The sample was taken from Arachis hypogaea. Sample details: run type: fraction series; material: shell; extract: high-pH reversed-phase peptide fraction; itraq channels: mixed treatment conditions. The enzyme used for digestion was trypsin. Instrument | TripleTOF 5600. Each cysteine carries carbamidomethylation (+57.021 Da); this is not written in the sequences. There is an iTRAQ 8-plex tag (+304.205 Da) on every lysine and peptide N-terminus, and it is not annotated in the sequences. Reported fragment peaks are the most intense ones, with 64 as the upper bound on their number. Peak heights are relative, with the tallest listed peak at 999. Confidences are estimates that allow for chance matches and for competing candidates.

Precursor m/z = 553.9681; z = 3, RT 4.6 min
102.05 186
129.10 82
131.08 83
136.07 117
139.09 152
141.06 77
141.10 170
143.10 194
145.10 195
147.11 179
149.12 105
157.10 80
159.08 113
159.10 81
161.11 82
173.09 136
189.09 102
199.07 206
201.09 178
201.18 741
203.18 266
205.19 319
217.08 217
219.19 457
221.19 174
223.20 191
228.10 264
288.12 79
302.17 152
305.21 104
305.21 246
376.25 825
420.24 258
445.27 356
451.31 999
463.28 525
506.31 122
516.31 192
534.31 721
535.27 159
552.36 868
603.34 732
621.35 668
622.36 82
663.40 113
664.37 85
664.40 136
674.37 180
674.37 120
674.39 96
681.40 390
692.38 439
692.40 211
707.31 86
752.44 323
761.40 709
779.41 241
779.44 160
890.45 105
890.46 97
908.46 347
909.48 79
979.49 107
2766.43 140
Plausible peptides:
1. ASASASEAETK - 0.99
Modified residues: only the fixed ones
Calculated monoisotopic mass: 1658.8937 Da
Intensity explained: 64%
Neutral mass: 1658.882 Da
Order not fixed by the main ion series: none
Fragment assignments: 102.05 [immonium E], 131.08 [internal SA-CO], 141.06 [internal SA-H2O], 159.08 [internal SA], 173.09 [internal EA-CO], 189.09 [internal SE-CO], 199.07 [internal SE-H2O], 201.09 [internal EA], 217.08 [internal SE], 288.12 [internal ASE], 305.21 [tag ion], 376.25 [b1], 445.27 [b2-H2O], 451.31 [y1], 463.28 [b2], 516.31 [b3-H2O], 534.31 [b3], 552.36 [y2], 603.34 [b4-H2O], 621.35 [b4], 663.40 [y3-H2O], 664.37 [y3-NH3], 674.37 [b5-H2O], 681.40 [y3], 692.38 [b5], 752.44 [y4], 761.40 [b6-H2O], 779.41 [b6], 890.45 [b7-H2O], 908.46 [b7], 979.49 [b8]